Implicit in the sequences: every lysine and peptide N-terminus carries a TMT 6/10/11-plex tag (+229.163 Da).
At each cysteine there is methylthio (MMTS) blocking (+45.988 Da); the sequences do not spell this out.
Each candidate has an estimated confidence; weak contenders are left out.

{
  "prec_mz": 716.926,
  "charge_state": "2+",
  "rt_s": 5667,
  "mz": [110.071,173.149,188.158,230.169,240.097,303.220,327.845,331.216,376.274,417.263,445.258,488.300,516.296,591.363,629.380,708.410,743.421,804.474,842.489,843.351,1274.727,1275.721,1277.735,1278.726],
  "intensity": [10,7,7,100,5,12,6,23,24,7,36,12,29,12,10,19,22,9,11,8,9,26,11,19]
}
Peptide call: TNALNVSQK
Estimated confidence: 0.99
Mods: only the fixed ones
Intensity explained: 75%
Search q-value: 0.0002
Measured neutral mass: 1431.837 Da
Order not fixed by the main ion series: S7-Q8
Annotation: 230.169 = tag ion | 303.220 = a1 | 331.216 = b1 | 376.274 = y1 | 417.263 = a2 | 445.258 = b2 | 488.300 = a3 | 516.296 = b3 | 591.363 = y3 | 629.380 = b4 | 708.410 = precursor-NH3²⁺ | 743.421 = b5 | 804.474 = y5 | 842.489 = b6

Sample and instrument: Species listed for the study: Mus musculus and Rattus norvegicus. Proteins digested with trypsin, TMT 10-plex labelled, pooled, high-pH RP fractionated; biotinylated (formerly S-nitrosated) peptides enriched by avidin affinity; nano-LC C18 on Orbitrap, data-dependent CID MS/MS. Digestion of the proteins employed trypsin. MS used: Q Exactive HF.